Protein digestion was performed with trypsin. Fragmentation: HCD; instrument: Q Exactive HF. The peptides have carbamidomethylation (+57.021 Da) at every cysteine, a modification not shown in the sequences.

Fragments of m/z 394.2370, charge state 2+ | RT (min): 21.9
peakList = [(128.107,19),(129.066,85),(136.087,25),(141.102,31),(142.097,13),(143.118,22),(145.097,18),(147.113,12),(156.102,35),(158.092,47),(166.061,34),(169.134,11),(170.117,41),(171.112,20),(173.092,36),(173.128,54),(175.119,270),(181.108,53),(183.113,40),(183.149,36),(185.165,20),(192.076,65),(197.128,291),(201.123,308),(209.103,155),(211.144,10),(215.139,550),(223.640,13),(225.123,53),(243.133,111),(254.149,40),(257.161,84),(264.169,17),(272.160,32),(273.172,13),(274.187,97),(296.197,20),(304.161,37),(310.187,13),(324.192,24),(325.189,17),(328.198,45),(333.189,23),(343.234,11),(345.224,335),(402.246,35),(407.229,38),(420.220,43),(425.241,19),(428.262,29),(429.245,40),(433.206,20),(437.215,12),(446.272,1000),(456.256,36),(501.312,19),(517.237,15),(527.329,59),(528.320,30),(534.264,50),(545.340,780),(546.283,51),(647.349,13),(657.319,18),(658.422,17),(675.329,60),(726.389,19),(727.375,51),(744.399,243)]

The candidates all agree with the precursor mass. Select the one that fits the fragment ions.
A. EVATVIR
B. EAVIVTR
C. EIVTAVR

EIVTAVR, option C. Matched b and y ions by option: 2 for A, 2 for B and 9 for C.

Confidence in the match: high
Peak labels: 175.119 y1, 274.187 y2, 345.224 y3, 446.272 y4, 223.640 y4++, 545.340 y5, 273.172 y5++, 658.422 y6, 243.133 b2, 158.092 y1-NH3, 257.161 y2-NH3, 328.198 y3-NH3, 428.262 y4-H2O, 429.245 y4-NH3, 527.329 y5-H2O, 264.169 y5-H2O++, 225.123 b2-H2O, 324.192 b3-H2O, 425.241 b4-H2O, 215.139 a2, 143.118 internal-AV-CO, 145.097 internal-TA-CO, 171.112 internal-AV, 173.092 internal-TA, 173.128 internal-VT-CO, 183.113 internal-VT-H2O, 201.123 internal-VT, 254.149 internal-VTA-H2O, 272.160 internal-VTA